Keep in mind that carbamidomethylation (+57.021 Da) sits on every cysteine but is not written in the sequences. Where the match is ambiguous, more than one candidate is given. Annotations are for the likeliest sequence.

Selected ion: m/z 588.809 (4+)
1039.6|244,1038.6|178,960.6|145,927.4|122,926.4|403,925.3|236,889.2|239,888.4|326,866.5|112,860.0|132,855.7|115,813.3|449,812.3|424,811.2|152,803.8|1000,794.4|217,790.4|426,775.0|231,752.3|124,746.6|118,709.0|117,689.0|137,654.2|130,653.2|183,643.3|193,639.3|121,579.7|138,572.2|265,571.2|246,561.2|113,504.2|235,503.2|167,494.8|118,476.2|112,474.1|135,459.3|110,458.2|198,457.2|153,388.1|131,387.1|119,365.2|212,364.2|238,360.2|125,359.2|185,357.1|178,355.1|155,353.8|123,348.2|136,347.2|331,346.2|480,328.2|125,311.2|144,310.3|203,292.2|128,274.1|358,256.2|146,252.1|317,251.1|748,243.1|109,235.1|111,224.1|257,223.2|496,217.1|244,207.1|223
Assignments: 1038.6: y8 | 746.6: y12^2+ | 775.0: y13^2+ | 803.8: y14^2+ | 860.0: y15^2+ | 256.2: b3 | 888.4: y16^2+ or b18^2+
Matches:
1. AALSSFGLGGTNTHAIFEQFKR, 0.90
Modifications: none | Explained intensity: 15% | Bonds covered: 6 of 21 | Taxon: Bacillus subtilis | Observed mass: 2351.207 Da

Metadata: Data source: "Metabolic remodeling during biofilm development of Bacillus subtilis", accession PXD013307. The specimen is from Bacillus subtilis subsp. subtilis NCIB 3610 = ATCC 6051 = DSM 10. Conditions of this sample: strain: NCIB 3610; material: pellicle biofilm cells; time: 28 h. Digestion of the proteins employed trypsin. Ion dissociation was performed by HCD. Fragments were measured at unit resolution, so match them within 0.5 m/z.